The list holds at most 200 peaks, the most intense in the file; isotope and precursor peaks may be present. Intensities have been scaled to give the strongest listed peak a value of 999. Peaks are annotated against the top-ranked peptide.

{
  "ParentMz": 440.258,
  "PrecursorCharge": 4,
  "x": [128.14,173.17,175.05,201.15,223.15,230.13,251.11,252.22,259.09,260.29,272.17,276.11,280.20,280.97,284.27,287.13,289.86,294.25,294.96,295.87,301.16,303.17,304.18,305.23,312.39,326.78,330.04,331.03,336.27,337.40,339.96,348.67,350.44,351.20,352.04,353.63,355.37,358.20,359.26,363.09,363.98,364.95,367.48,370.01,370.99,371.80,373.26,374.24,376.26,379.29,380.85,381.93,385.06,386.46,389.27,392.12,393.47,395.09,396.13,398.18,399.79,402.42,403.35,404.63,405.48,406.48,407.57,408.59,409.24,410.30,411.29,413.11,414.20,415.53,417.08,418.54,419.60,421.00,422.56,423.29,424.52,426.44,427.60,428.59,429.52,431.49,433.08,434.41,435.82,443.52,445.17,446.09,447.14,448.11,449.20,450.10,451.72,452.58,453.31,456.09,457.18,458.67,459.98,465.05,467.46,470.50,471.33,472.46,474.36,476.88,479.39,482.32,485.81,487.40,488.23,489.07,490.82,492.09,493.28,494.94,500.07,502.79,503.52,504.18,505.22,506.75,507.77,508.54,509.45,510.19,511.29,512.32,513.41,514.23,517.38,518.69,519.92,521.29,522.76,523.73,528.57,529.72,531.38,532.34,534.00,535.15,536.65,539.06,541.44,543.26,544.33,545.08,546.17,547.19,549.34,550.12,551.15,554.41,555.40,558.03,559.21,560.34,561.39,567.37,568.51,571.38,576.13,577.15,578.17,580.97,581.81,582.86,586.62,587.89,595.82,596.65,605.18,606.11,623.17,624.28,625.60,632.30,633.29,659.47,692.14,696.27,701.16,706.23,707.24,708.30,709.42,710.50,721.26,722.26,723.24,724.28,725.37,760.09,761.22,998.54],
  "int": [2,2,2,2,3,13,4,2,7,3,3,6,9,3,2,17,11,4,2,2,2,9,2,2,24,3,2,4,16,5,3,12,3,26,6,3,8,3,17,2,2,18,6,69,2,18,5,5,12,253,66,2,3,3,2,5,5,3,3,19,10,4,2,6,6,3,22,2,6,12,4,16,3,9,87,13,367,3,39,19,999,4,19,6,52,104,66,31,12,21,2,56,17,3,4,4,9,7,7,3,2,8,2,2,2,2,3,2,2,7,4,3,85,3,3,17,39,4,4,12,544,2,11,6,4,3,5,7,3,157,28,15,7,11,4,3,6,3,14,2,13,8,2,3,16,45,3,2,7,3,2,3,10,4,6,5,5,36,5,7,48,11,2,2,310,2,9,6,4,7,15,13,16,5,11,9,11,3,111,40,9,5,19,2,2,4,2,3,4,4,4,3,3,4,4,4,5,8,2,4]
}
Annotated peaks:
- 510.19: y4
- 623.17: y5
- 312.39: y5²⁺
- 380.85: y6²⁺
- 351.20: b2²⁺
- 443.52: b4²⁺
- 500.07: b5²⁺
- 568.51: b6²⁺
- 379.29: b6³⁺
- 417.08: b7³⁺
- 446.09: b8³⁺
- 490.82: b5-H2O²⁺
- 511.29: y4 13C
- 624.28: y5 13C
Peptide call: (tmt)-K(tmt)NPSLHLSM(ox)TR - 0.99
Mods: a TMT 6/10/11-plex tag on the N-terminus, a TMT 6/10/11-plex tag on K1 and oxidation on M9
Chemical formula: C70[13C]8H134N20[15N]2O21S
Share of listed intensity explained: 37%
Bonds covered: 6 of 10
Protein's organism: Saccharomyces cerevisiae
Measured neutral mass: 1757.003 Da
Order not fixed by the main ion series: K1-N2, P3-S4, M9-R11

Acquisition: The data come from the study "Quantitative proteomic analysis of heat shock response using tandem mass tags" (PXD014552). The sample was taken from Saccharomyces cerevisiae. Recorded for this sample: run type: fraction series; method: TMT 2-plex, multinotch SPS-MS3, Orbitrap Fusion; fraction: fraction 5. MS2 resolution: low (0.5 m/z tolerance).